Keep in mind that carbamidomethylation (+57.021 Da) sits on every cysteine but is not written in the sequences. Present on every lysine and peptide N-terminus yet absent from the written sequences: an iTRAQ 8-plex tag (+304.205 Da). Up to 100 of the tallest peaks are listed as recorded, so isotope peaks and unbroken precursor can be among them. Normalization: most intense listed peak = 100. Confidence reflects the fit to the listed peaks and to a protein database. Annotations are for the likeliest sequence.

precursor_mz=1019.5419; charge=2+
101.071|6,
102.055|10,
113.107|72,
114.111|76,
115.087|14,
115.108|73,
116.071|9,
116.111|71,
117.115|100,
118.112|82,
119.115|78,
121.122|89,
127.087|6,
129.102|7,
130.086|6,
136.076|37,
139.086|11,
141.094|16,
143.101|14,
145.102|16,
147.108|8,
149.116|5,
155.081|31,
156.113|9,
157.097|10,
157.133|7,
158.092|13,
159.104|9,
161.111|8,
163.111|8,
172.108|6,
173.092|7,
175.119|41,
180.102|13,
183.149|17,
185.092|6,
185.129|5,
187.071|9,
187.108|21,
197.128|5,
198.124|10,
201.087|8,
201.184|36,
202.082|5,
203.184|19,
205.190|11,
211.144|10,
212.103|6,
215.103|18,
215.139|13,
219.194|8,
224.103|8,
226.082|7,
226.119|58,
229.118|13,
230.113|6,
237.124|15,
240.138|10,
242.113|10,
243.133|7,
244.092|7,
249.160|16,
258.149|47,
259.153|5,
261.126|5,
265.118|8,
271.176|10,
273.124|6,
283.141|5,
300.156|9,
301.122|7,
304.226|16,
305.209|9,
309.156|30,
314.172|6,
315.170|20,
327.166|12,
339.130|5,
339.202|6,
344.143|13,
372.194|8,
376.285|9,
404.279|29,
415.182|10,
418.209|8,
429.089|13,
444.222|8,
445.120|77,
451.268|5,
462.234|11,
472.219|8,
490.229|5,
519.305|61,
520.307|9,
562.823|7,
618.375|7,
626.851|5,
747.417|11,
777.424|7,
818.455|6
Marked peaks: imm E 102.055; tag reporter 113.107; tag reporter 114.111; tag reporter 115.108; tag reporter 116.111; tag reporter 117.115; tag reporter 118.112; tag reporter 119.115; tag reporter 121.122; imm Y 136.076; y1-NH3 158.092; y1 175.119; y2-NH3 271.176; tag ion 305.209; a1 376.285; b1 404.279; y3 451.268; b2 519.305; b2 13C 520.307; b3 618.375; b4 747.417; y7 777.424; b5 818.455
Likeliest peptide: VDVEALENSPGATYIR
Confidence in the match: almost certain
Next best: none
PTMs: only the fixed ones; Theoretical neutral mass: 2037.0685 Da; Precursor mass error: +0.3 ppm; Bonds covered: 8 of 15

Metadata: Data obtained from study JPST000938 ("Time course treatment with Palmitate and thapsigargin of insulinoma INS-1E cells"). The analysed material came from Rattus rattus. Sample conditions: material: INS-1E insulinoma cells; strain: INS-1E. The enzyme used for digestion was trypsin. Spectra were recorded on LTQ Orbitrap Velos using HCD fragmentation.